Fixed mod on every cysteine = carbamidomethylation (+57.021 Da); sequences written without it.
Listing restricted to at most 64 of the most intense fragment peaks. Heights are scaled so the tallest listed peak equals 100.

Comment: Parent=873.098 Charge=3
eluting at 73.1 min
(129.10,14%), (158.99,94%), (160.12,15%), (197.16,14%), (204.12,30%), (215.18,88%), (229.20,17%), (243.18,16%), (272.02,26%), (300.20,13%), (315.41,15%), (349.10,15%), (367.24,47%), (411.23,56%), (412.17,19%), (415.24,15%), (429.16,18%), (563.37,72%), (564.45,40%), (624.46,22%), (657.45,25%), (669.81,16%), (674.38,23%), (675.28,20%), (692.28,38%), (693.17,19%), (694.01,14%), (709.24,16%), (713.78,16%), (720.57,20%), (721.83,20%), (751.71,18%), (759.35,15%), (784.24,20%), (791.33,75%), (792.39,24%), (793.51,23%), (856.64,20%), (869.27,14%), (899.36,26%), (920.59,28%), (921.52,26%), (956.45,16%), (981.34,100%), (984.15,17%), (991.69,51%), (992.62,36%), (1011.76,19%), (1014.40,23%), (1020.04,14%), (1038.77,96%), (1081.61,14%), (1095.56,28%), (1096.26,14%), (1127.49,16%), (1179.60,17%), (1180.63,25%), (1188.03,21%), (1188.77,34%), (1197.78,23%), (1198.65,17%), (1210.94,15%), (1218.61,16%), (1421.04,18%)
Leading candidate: EIWLDGERVVGGEDAAEVEPVYGK
Conf.: 99%
Share of listed intensity explained: 60%
Cleavages seen: 12 of 23
Species: Methylorubrum extorquens
Neutral mass: 2616.272 Da
Residues the ladder does not order: E1-I2, G6-V10, G11-A15, P20-V21, G23-K24
Ion assignments: y1-H2O = 129.10 | immonium W = 158.99 | y2 = 204.12 | a2 = 215.18 | b2 = 243.18 | y3 = 367.24 | b3-H2O = 411.23 | b3-H2O 13C = 412.17 | b3 = 429.16 | y5 = 563.37 | b5 = 657.45 | y6-H2O = 674.38 | y6 = 692.28 | y6 13C = 693.17 | y7 = 791.33 | y7 13C = 792.39 | y8 = 920.59 | y19++ = 981.34 | y9 = 991.69 | y9 13C = 992.62 | y20++ = 1038.77 | b9-NH3 = 1081.61 | b10-NH3 = 1180.63 | y22++ = 1188.03 | b10 = 1197.78 | b10 13C = 1198.65

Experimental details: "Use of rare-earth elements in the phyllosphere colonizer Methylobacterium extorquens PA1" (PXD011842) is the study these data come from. The sample material stems from Methylorubrum extorquens PA1. The sample: strain: PA1; material: bacterial cells. Protease used: trypsin. Run on Orbitrap Fusion, fragmented with HCD. Fragment masses are of low resolution, good to about 0.5 m/z.